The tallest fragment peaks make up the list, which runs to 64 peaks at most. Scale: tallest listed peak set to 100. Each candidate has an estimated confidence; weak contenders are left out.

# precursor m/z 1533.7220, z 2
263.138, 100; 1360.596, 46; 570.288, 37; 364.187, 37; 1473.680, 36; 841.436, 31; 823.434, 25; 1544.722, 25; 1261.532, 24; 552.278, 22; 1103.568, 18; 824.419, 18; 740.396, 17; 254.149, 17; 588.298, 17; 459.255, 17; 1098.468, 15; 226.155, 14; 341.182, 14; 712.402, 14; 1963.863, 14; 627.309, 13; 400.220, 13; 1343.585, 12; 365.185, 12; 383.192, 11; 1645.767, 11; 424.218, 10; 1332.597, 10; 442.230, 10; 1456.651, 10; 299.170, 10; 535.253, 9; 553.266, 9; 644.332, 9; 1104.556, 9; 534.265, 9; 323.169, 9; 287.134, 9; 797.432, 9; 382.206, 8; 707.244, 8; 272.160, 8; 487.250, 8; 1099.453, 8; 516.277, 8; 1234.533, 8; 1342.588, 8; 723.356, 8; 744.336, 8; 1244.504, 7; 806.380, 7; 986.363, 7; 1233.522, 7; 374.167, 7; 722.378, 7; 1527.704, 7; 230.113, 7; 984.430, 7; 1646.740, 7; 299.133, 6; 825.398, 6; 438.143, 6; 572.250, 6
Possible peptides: {"KFDFQGTC[Carbamidomethyl]NYVLATTGC[Carbamidomethyl]PGVSTQGLTPF": 0.90}
PTMs: carbamidomethylation on C8 and carbamidomethylation on C17; Theoretical neutral mass: 3065.4263 Da; Specificity: one end was not made by the enzyme; Residues the ladder does not order: K1-G6, T7-C8, T15-C17, P18-L25, P27-F28
Assigned peaks:
263.138, 100 y(2); 1360.596, 46 b(11); 570.288, 37 int. PGVSTQ; 364.187, 37 y(3); 1473.680, 36 b(12); 841.436, 31 unassigned; 823.434, 25 unassigned; 1544.722, 25 b(13); 1261.532, 24 b(10); 552.278, 22 unassigned; 1103.568, 18 y(11); 824.419, 18 unassigned; 740.396, 17 unassigned; 254.149, 17 int. PGV; 588.298, 17 unassigned; 459.255, 17 y(4)-H2O; 1098.468, 15 b(9); 226.155, 14 unassigned; 341.182, 14 int. PGVS; 712.402, 14 unassigned; 1963.863, 14 b(17); 627.309, 13 unassigned; 400.220, 13 int. TQGL; 1343.585, 12 b(11)-NH3; 365.185, 12 unassigned; 383.192, 11 unassigned; 1645.767, 11 b(14); 424.218, 10 unassigned; 1332.597, 10 a(11); 442.230, 10 int. PGVST; 1456.651, 10 b(12)-NH3; 299.170, 10 int. QGL; 535.253, 9 unassigned; 553.266, 9 unassigned; 644.332, 9 y(6)-H2O; 1104.556, 9 unassigned; 534.265, 9 unassigned; 323.169, 9 unassigned; 287.134, 9 int. QGT; 797.432, 9 unassigned; 382.206, 8 unassigned; 707.244, 8 unassigned; 272.160, 8 int. GLT; 487.250, 8 unassigned; 1099.453, 8 unassigned; 516.277, 8 y(5)-H2O; 1234.533, 8 unassigned; 1342.588, 8 b(11)-H2O; 723.356, 8 b(6); 744.336, 8 unassigned; 1244.504, 7 b(10)-NH3; 806.380, 7 b(7)-H2O; 986.363, 7 unassigned; 1233.522, 7 unassigned; 374.167, 7 b(3)-NH3; 722.378, 7 unassigned; 1527.704, 7 b(13)-NH3; 230.113, 7 int. TQ; 984.430, 7 b(8); 1646.740, 7 unassigned; 299.133, 6 unassigned; 825.398, 6 unassigned; 438.143, 6 int. C[Carbamidomethyl]NY; 572.250, 6 unassigned

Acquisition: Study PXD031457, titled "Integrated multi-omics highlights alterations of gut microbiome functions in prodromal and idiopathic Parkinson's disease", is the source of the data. The sample: organism: human gut metagenome; material: feces. Proteins were proteolysed with trypsin. Instrument: Q Exactive HF.